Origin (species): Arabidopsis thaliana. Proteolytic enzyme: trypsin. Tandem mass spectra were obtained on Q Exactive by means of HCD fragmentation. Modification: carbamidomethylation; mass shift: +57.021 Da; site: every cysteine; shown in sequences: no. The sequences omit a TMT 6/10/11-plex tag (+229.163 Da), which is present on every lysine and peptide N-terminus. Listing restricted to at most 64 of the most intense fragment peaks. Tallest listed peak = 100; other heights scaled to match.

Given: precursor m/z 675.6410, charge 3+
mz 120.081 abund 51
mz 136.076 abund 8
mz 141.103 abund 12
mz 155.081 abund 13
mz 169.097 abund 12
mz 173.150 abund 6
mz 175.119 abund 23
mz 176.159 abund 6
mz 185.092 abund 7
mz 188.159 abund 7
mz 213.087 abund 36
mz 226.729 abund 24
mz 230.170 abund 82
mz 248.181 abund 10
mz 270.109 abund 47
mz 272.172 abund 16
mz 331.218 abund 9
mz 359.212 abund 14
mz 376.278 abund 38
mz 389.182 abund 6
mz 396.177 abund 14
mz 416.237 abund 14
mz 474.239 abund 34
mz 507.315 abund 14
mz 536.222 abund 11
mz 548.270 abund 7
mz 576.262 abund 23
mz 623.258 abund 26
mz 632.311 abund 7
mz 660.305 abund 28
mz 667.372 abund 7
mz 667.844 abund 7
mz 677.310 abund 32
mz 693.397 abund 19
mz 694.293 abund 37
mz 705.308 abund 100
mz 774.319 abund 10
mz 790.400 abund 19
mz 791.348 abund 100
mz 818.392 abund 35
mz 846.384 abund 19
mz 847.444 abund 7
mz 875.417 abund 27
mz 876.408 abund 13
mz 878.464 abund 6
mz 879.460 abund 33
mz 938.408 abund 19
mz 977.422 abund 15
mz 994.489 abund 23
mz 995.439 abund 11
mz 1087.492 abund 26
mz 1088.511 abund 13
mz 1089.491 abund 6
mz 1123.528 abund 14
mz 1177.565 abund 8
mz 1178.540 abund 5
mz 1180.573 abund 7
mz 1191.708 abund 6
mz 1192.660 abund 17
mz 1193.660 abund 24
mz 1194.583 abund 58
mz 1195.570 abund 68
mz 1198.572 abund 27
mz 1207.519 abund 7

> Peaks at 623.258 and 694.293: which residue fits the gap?
Between the peaks lies a gap of 71.035, matching alanine (A), for which the residue mass is 71.037.

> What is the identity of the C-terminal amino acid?
R = arginine.

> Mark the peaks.
120.08 (imm(F)), 175.12 (y_1+), 230.17 (cleaved tag), 270.11 (int(GPD)), 396.18 (y_7++), 416.24 (b_2+), 536.22 (y_4+), 548.27 (a_3+), 576.26 (b_3+), 623.26 (y_5+), 677.31 (a_4+), 694.29 (y_6+), 705.31 (b_4+), 774.32 (y_7-NH3+), 790.40 (a_5+), 791.35 (y_7+), 818.39 (b_5+), 875.42 (b_6+), 876.41 (b_6+ 13C), 938.41 (y_8+), 1087.49 (b_8+), 1088.51 (b_8+ 13C), 1207.52 (y_11+)

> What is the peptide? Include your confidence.
* GECEIGPDFPASSCNR, probability 0.90